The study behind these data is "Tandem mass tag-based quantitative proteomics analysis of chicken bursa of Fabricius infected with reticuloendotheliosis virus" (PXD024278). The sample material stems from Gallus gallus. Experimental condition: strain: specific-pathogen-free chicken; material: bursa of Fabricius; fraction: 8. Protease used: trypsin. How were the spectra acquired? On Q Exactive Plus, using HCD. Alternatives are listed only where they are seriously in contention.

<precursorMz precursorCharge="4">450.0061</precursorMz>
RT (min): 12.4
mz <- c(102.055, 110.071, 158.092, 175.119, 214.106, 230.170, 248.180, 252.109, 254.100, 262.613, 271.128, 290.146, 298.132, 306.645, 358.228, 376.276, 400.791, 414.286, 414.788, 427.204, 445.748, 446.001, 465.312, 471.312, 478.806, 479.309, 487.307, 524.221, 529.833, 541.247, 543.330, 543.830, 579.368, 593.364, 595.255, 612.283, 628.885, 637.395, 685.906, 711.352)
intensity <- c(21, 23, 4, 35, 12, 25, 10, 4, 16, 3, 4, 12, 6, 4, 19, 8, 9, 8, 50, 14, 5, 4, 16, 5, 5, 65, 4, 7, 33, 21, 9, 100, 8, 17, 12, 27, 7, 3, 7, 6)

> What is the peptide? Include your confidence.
{"[+229.1629]-GALK[+229.1629]EEVANHDR": "99%"}

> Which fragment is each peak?
543.830 [b6²⁺], 479.309 [b5²⁺], 414.788 [b4²⁺], 175.119 [y1], 612.283 [y5], 230.170 [intact tag], 110.071 [imm H], 102.055 [imm E], 541.247 [y4], 358.228 [b2], 593.364 [b7²⁺], 427.204 [y3], 595.255 [y5-NH3], 290.146 [y2], 214.106 [y3²⁺], 628.885 [b8²⁺], 685.906 [b9²⁺], 524.221 [y4-NH3], 711.352 [y6], 298.132 [y5-NH3²⁺], 471.312 [b3], 445.748 [precursor-NH3⁴⁺], 446.001 [precursor-NH3⁴⁺+i], 271.128 [y4²⁺], 487.307 [int(K[+229.1629]E)], 158.092 [y1-NH3], 306.645 [y5²⁺], 252.109 [int(NH)], 262.613 [y4-NH3²⁺]

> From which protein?
Cingulin (CGN, A0A8V1A6N2), residues 480 to 491.

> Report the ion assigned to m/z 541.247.
The ion at m/z 541.247 is y4, corresponding to the last 4 residues (NHDR), charge 1+.

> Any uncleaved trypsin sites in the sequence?
It contains 1, located after K4.